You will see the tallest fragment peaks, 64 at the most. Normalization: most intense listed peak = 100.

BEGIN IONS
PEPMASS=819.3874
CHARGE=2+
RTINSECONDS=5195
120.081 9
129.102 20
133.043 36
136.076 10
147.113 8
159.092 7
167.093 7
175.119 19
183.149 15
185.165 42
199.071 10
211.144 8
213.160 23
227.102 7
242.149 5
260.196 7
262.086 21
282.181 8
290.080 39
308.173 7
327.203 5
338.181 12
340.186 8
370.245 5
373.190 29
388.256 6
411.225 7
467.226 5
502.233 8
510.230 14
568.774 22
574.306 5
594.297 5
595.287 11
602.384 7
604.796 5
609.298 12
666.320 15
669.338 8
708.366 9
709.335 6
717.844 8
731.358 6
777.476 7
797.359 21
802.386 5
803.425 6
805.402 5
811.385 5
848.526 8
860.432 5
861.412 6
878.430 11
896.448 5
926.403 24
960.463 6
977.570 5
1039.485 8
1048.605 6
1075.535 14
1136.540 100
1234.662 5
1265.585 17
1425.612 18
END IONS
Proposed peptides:
1. LVC(cam)EPIEMAQEYR, probability 99%
Chemical formula: C70H112N18O23S2
Share of listed intensity explained: 64%
Backbone bonds with an ion: 11 of 12
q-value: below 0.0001
Residues the ladder does not order: L1-V2
Explained peaks:
  133.043 C(cam) immonium
  136.076 Y immonium
  175.119 y1
  183.149 internal PI-CO
  185.165 a2
  211.144 internal PI
  213.160 b2
  227.102 internal EP
  262.086 internal C(cam)E-CO
  290.080 internal C(cam)E
  338.181 y2
  340.186 internal EPI
  373.190 b3
  467.226 y3
  502.233 b4
  568.774 y9++
  595.287 y4
  666.320 y5
  797.359 y6
  926.403 y7
  1039.485 y8
  1136.540 y9
  1265.585 y10
  1425.612 y11

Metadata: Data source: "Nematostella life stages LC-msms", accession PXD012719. Sample species: Nematostella vectensis. Proteolysis was carried out with trypsin. These are HCD spectra acquired on Q Exactive.